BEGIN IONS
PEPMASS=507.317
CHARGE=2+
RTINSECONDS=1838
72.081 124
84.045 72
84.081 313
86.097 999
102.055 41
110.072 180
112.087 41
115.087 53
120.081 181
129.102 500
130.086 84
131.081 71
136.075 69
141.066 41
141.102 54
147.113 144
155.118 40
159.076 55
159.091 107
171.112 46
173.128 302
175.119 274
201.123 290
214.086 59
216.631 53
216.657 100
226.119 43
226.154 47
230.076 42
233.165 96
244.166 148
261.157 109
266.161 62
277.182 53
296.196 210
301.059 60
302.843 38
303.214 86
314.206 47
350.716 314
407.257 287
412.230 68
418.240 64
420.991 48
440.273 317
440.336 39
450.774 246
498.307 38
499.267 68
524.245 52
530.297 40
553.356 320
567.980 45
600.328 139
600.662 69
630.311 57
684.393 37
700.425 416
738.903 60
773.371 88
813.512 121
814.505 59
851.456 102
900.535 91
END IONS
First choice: LSIFIHKR (confidence 99%)
Intensity explained: 61% | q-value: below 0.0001 | Taxon: Mus musculus | Order not fixed by the main ion series: none
Ion assignments:
- y1, 175.119
- y2, 303.214
- y3, 440.273
- y4, 553.356
- y4++, 277.182
- y5, 700.425
- y5++, 350.716
- y6, 813.512
- y6++, 407.257
- y7, 900.535
- y7++, 450.774
- b2, 201.123
- b3, 314.206
- b3-H2O, 296.196
- a2, 173.128
- precursor-H2O++, 498.307
- HK internal, 266.161
- immonium K-NH3, 84.081
- immonium L/I, 86.097
- immonium H, 110.072
- immonium R-NH3, 112.087
- immonium F, 120.081

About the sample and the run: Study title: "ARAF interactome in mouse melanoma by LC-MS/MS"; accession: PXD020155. This sample is of Mus musculus origin. The sample: strain: NRAS-mutated mouse melanoma cells; material: cultured melanoma cells; medium: HAM F-12 with 10% fetal bovine serum; extract: anti-ARAF immunoprecipitation, on-bead tryptic digest. Proteins were subjected to digestion with trypsin. Measured on Q Exactive HF-X (HCD).